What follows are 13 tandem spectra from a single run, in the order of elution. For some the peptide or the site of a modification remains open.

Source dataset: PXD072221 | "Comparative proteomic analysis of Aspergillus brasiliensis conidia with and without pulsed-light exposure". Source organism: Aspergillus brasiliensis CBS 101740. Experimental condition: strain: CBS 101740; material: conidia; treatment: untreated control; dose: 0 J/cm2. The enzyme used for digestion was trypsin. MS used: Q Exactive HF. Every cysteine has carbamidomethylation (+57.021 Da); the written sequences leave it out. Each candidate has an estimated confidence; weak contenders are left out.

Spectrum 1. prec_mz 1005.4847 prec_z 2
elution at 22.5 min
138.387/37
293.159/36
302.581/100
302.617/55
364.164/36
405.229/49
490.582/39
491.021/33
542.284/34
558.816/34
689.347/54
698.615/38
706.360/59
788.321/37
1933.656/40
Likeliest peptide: APVHHFSGNNIELGTACGK isolated at M+1 (0.75); or APVHHFSGN(deam)NIELGTACGK (0.05); or APVHHFSGNN(deam)IELGTACGK (0.05)
Labelled peaks (top candidate): 364.164 (y3) | 706.360 (y7) | 405.229 (b4) | 542.284 (b5) | 689.347 (b6)

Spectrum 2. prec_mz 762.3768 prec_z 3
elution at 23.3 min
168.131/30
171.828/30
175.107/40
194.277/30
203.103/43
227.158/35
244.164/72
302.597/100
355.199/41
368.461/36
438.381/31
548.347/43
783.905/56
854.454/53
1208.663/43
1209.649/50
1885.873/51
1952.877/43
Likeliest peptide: TTTTEAN(deam)GTAQPEKPSESPLPK (0.30); or TTTTEANGTAQ(deam)PEKPSESPLPK (0.30)
Labelled peaks (top candidate): 244.164 (y2) | 854.454 (y8) | 1208.663 (y11) | 203.103 (b2) | 175.107 (a2) | 355.199 (internal PEK)

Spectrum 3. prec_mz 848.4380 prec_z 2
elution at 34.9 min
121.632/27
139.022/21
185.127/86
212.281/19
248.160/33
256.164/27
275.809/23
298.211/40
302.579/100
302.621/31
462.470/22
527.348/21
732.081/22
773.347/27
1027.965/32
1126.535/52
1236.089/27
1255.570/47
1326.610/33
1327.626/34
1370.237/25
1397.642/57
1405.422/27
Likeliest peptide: LAIAAETDEDRYVTK isolated at M+1 (0.90)
Mods: none
Chemical formula: C73H119N19O27
Calculated mass: 1693.8523 Da
Labelled peaks: 248.160 (y2) | 1126.535 (y9) | 1255.570 (y10) | 1326.610 (y11) | 1397.642 (y12) | 185.127 (b2) | 298.211 (b3) | 256.164 (internal AIA)

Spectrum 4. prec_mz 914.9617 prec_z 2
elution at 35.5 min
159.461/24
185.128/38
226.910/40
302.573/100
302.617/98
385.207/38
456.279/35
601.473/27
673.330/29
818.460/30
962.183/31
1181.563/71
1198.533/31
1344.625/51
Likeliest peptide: ALAEVYGSSDGQEKFVK isolated at M+1 (0.90)
Mods: none
Chemical formula: C81H126N20O28
Calculated mass: 1826.9050 Da
Labelled peaks: 1181.563 (y11) | 1344.625 (y12) | 185.128 (b2) | 385.207 (b4)

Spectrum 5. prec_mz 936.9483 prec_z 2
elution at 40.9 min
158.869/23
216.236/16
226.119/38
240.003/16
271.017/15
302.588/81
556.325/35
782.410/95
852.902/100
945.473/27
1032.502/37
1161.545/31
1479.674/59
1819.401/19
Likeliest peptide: PAPQGGGFESYPEPVQGR (0.90)
Mods: none
Chemical formula: C83H121N23O27
Calculated mass: 1871.8802 Da
Labelled peaks: 782.410 (y7) | 945.473 (y8) | 1032.502 (y9) | 1161.545 (y10) | 1479.674 (y14) | 852.902 (y16++) | 226.119 (internal PQ)

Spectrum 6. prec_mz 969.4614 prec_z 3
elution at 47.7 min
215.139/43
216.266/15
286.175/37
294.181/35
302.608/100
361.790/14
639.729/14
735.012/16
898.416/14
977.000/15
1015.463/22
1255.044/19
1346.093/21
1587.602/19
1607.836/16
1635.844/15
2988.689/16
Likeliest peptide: TIAIDGGEEKKAM(ox)CEQLGSEAYVDFK isolated at M+1 (0.60)
Labelled peaks: 294.181 (y2) | 1015.463 (y9) | 1346.093 (y24++) | 215.139 (b2) | 286.175 (b3)

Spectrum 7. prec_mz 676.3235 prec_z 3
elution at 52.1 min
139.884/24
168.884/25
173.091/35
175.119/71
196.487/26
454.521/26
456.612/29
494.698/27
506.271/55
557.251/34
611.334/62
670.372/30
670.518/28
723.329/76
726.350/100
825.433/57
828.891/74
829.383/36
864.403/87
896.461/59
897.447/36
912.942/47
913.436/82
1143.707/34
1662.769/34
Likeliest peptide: EAPASVRELEGYGCPFSR isolated at M+2 (0.90)
Mods: only the fixed ones
Chemical formula: C87H133N25O29S
Calculated mass: 2023.9422 Da
Labelled peaks: 175.119 (y1) | 506.271 (y4) | 723.329 (y6) | 828.891 (y14++) | 864.403 (y15++) | 912.942 (y16++) | 173.091 (a2) | 913.436 (y16++ M+1)

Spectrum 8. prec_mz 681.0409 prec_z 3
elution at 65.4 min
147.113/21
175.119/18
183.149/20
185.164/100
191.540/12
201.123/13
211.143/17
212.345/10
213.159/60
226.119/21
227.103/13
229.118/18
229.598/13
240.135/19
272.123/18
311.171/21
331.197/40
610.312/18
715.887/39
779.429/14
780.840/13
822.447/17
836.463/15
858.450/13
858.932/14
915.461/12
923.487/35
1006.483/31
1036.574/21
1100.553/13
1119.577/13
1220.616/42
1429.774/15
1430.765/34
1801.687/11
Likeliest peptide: VEAPAAAPAPQLSGLQLYSR isolated at M+2 (0.85); or VEAPAAAPAPQ(deam)LSGLQLYSR isolated at M+1 (0.05)
Mods: none
Chemical formula: C91H147N25O28
Calculated mass: 2038.0847 Da
Labelled peaks (top candidate): 175.119 (y1) | 779.429 (y6) | 836.463 (y7) | 923.487 (y8) | 1036.574 (y9) | 1429.774 (y13) | 229.118 (b2) | 610.312 (b7) | 201.123 (a2) | 240.135 (internal APA) | 311.171 (internal APAA) | 1430.765 (y13 M+1)

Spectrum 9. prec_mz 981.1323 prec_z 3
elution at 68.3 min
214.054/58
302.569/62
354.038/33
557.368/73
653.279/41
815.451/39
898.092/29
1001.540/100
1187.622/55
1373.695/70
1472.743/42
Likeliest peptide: KEDSKSEEDWAYVGEWSVEEPTVLK isolated at M+1 (0.90)
Mods: none
Chemical formula: C131H194N30O47
Calculated mass: 2939.3713 Da
Labelled peaks: 557.368 (y5) | 815.451 (y7) | 1001.540 (y9) | 1187.622 (y10) | 1373.695 (y12) | 1472.743 (y13) | 653.279 (b11++)

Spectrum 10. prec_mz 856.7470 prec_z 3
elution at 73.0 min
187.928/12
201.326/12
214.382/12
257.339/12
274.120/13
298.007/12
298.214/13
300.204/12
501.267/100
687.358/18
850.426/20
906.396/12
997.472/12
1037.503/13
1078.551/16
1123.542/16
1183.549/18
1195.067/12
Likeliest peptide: WPERVELSADGGFSWYSVPQEK isolated at M+1 (0.60)
Labelled peaks: 501.267 (y4) | 687.358 (y6) | 850.426 (y7) | 1123.542 (y9) | 274.120 (internal SW)

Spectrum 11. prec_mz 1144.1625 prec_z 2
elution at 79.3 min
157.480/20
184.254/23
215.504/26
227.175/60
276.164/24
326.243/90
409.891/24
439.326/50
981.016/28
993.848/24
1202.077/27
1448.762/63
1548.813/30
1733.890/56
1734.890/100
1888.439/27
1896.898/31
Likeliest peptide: ILVLLGEVGGVEEYRVIEAVK isolated at M+2 (0.90)
Mods: none
Chemical formula: C105H177N25O31
Calculated mass: 2284.3042 Da
Labelled peaks: 1448.762 (y13) | 1733.890 (y16) | 227.175 (b2) | 326.243 (b3) | 439.326 (b4) | 1734.890 (y16 M+1)

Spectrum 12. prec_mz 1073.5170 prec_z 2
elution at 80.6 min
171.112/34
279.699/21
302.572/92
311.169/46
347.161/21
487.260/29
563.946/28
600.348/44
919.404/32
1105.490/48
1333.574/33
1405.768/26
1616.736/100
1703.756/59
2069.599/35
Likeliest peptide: GIASISPSVDLWTNYCSFK isolated at M+1 (0.90)
Mods: only the fixed ones
Chemical formula: C97H145N23O30S
Calculated mass: 2144.0248 Da
Labelled peaks: 919.404 (y7) | 1105.490 (y8) | 1333.574 (y10) | 1616.736 (y13) | 1703.756 (y14) | 171.112 (b2) | 311.169 (b4-H2O)

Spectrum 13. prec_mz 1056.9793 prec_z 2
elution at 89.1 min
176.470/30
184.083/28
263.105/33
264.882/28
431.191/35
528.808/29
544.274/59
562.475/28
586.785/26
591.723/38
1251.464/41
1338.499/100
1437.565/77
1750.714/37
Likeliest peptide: DFVSLIVSWDESEGDEER isolated at M+1 (0.60)
Labelled peaks: 1251.464 (y10) | 1338.499 (y11) | 1437.565 (y12) | 263.105 (b2) | 431.191 (b4-H2O) | 544.274 (b5-H2O)